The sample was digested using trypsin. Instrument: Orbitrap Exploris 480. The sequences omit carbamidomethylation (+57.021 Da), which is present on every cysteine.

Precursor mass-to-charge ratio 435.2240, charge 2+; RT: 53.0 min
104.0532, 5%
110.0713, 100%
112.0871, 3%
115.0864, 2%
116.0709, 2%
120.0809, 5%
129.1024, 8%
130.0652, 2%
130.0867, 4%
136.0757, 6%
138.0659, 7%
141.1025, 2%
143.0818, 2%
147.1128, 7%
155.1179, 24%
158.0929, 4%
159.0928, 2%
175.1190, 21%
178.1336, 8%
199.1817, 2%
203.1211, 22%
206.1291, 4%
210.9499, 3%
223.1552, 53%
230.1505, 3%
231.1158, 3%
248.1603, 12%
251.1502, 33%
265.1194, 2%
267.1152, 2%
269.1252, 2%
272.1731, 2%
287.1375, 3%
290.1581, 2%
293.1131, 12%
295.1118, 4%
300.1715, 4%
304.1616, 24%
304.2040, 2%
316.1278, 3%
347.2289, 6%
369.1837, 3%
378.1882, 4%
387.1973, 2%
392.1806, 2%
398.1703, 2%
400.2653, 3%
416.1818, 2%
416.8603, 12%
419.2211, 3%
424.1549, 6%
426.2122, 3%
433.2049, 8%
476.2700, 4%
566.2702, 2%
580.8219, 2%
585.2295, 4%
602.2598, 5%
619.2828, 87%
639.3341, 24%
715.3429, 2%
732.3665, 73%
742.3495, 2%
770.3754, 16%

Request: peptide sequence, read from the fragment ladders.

The neutral mass is 868.433 Da for the 2+ precursor at m/z 435.2240.

y series, read from the C-terminus, beginning at water plus a proton (19.018):
y1 147.1128: +128.0950 = K
y2 248.1603: +101.0475 = T
y3 347.2289: +99.0686 = V
y4 476.2700: +129.0411 = E
y5 639.3341: +163.0641 = Y
y6 770.3754: +131.0413 = M
Subtract the last y ion from the whole peptide (MH+): 99.07 = V

The matched sequence, VMYEVTK, has a theoretical mass of 868.436 Da.

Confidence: 99%
Annotation: 104.0532 [immonium M]; 129.1024 [y(1)-18]; 130.0867 [y(1)-17]; 136.0757 [immonium Y]; 147.1128 [y(1)]; 203.1211 [a(2)]; 230.1505 [y(2)-18]; 231.1158 [b(2)]; 248.1603 [y(2)]; 347.2289 [y(3)]; 476.2700 [y(4)]; 639.3341 [y(5)]; 770.3754 [y(6)]